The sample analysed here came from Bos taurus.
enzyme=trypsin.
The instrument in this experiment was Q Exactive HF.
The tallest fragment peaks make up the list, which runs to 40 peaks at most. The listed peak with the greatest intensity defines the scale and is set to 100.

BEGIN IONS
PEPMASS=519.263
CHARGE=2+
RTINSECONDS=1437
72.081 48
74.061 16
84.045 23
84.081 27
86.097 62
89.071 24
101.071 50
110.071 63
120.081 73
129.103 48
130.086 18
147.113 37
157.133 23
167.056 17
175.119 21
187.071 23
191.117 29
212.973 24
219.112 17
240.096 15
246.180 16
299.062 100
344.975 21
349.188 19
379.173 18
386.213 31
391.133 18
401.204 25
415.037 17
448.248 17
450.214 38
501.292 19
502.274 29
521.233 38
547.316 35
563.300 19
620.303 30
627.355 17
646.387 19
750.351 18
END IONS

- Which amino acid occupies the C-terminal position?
  R, that is, arginine.

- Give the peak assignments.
  imm F = 120.081, imm L/I = 86.097, imm Q = 101.071, y4 = 450.214, y4-CH4SO = 386.213, a2 = 191.117, imm Q-NH3 = 84.045, y1 = 175.119, y5 = 563.300, y3 = 379.173, y6-CH4SO = 627.355, b2 = 219.112

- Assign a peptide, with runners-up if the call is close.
  FAQQIAGM(+15.99)R [0.99]